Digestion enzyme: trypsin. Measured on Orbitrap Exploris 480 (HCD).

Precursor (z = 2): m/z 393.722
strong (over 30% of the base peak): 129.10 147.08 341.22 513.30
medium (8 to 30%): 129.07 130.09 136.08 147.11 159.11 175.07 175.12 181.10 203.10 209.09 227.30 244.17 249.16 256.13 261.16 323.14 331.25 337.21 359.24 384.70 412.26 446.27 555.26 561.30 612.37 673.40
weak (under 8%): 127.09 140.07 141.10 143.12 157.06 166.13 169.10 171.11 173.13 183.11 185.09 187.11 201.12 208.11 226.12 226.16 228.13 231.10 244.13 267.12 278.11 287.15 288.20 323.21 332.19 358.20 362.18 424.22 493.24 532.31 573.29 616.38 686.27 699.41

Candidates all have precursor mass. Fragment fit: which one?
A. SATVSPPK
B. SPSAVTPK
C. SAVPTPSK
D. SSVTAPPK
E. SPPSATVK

The answer is D. The counts of b and y ions that match are 4 for A, 4 for B, 2 for C, 8 for D and 3 for E.

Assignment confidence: 99%
Annotated peaks: [(129.10, "y1-H2O"), (130.09, "y1-NH3"), (147.08, "a2"), (147.11, "y1"), (157.06, "b2-H2O"), (175.07, "b2"), (226.16, "y2-H2O"), (244.17, "y2"), (256.13, "b3-H2O"), (323.21, "y3-H2O"), (341.22, "y3"), (412.26, "y4"), (513.30, "y5"), (612.37, "y6"), (699.41, "y7")]